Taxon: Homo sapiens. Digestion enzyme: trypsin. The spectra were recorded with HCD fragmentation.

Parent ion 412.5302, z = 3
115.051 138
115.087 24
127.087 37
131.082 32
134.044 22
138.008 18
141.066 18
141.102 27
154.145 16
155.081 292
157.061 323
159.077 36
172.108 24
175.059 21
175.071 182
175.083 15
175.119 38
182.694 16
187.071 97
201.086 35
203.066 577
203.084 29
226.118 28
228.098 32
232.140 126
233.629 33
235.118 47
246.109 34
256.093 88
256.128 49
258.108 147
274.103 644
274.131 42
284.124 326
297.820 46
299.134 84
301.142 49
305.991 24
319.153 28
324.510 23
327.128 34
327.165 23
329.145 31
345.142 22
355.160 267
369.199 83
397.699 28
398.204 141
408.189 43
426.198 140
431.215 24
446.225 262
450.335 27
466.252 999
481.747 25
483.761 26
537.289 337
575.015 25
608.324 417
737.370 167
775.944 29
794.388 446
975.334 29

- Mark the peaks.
  y1 +R = 175.119, y2 +G = 232.140, y3 +H = 369.199, y4 +P = 466.252, y4^2+ = 233.629, y5 +A = 537.289, y6 +A = 608.324, y7 +E = 737.370, y8 +G = 794.388, y8^2+ = 397.699, y9^2+ +P = 446.225, y10^2+ +A = 481.747, b2 +SD = 203.066, b3 +A = 274.103, b4 +A = 345.142, b3-H2O = 256.093, b4-H2O = 327.128, a2 = 175.071, a3 = 246.109, internal PG-CO = 127.087, internal PG = 155.081, internal DA-CO = 159.077, internal DA = 187.071, internal EA = 201.086, internal APG = 226.118, internal PH = 235.118, internal DAA = 258.108, internal PGE = 284.124, internal GEAA = 329.145, internal DAAP = 355.160, internal PGEAA = 426.198

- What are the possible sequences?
  SDAAPGEAAPHGR
Confidence in the match: high, 99%

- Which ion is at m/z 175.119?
  At m/z 175.119: y1, corresponding to the last residue (R), charge 1+.

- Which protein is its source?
  Ligand-gated cation channel ZACN (ZACN, Q401N2), residues 396 to 408.

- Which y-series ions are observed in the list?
  y1, y2, y3, y4, y5, y6, y7, y8, y9 and y10.

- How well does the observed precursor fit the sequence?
  Calc. m/z 412.5303, error -0.2 ppm.